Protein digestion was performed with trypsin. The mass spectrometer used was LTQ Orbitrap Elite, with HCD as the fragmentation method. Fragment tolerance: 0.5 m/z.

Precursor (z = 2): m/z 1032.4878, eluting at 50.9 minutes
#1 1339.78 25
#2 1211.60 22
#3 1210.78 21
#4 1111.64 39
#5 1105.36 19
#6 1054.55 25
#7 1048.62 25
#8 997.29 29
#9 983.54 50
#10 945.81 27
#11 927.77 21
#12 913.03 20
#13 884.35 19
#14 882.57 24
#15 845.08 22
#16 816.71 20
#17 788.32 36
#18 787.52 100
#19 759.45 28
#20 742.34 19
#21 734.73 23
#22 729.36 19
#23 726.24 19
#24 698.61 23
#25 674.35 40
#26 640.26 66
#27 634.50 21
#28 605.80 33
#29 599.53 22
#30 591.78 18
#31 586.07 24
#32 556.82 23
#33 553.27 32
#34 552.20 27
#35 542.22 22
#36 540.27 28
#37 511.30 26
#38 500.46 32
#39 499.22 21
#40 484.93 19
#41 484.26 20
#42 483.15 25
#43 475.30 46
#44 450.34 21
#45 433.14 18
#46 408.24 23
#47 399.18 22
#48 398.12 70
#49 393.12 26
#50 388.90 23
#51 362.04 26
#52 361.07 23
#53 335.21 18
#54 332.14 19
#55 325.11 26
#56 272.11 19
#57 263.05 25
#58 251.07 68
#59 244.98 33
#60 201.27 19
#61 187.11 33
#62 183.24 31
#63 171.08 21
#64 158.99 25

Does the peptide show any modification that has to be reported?
None to report.

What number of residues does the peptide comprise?
The peptide has 18 residues.

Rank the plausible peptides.
IHFIEFPVQVEANGYGED
Confidence in the match: high, 99%

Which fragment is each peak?
b2 at 251.07 | y2 at 263.05 | b3 at 398.12 | b3 13C at 399.18 | y4 at 483.15 | b4 at 511.30 | y5 at 540.27 | b10++ at 605.80 | b5 at 640.26 | a6 at 759.45 | b6 at 787.52 | b6 13C at 788.32 | b7 at 884.35 | b8 at 983.54 | b9 at 1111.64 | b10 at 1210.78 | b11 at 1339.78

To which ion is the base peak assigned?
That's b6 at m/z 787.52, in other words the first 6 residues (IHFIEF), charge 1+.

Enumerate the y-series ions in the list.
y2, y4 and y5.